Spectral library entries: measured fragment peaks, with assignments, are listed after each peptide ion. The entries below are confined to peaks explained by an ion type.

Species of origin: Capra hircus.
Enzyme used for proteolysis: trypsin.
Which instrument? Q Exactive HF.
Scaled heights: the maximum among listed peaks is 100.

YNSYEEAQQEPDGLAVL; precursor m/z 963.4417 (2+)
136.0755 54 immonium Y
231.1700 50 y2
242.1497 20 int GLA
270.1080 100 int PDG
278.1130 38 b2
330.1289 12 int EEA
341.2177 10 int GLAV
347.1348 29 b3-H2O
365.1451 30 b3
380.1443 11 int SYE
383.1917 33 int PDGL
422.1559 13 int YEE
454.2298 48 int PDGLA
509.1898 7 int SYEE
510.1964 11 b4-H2O
553.2980 31 int PDGLAV
639.2408 7 b5-H2O
657.2516 13 b5
684.3928 42 y7
786.2917 13 b6
813.4365 5 y8
857.3322 14 b7
968.3680 7 b8-NH3
985.3861 27 b8
1113.4417 25 b9
1224.4788 11 b10-H2O
1225.4674 25 b10-NH3
1242.4873 46 b10
1494.5586 6 b13-NH3
1511.5996 24 b13
Reliability: 0.99

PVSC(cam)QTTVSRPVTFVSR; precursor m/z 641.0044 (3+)
169.1334 61 a2
173.1284 5 int TV-CO
175.1189 10 y1
183.1126 3 int TV-H2O
197.1284 21 b2
201.1233 4 int TV
245.1239 2 y2-NH3
248.0697 4 int SC(cam)
266.1494 1 b3-H2O
284.1599 7 b3
508.2883 1 y4
524.7987 1 y9++
574.3326 3 y10++
607.3035 1 b11++
624.8563 2 y11++
675.3798 11 y12++
730.8974 2 y13-NH3++
739.4091 11 y13++
805.4573 7 y7
819.4238 13 y14++
853.9359 6 y15-H2O++
862.9402 100 y15++
912.4744 25 y16++
1031.5626 2 y9-NH3
Reliability: 0.99

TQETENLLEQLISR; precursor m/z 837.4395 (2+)
175.1189 33 y1
202.1185 10 a2
212.1028 11 b2-H2O
213.0868 15 b2-NH3
228.1340 15 int NL
230.1133 100 b2
258.1085 10 int QE
262.1507 51 y2
341.1449 9 b3-H2O
342.1293 16 b3-NH3
359.1553 33 b3
375.2345 26 y3
442.1926 9 b4-H2O
460.2037 7 b4
488.3184 20 y4
571.2394 9 b5-H2O
616.3769 34 y5
686.2629 6 b6-NH3
745.4192 52 y6
816.3713 9 b7
858.5033 86 y7
971.5853 35 y8
1085.6318 49 y9
1214.6748 41 y10
1315.7223 59 y11
1426.7570 9 y12-H2O
1427.7555 14 y12-H2O M+1
1444.7638 71 y12
Reliability: 0.99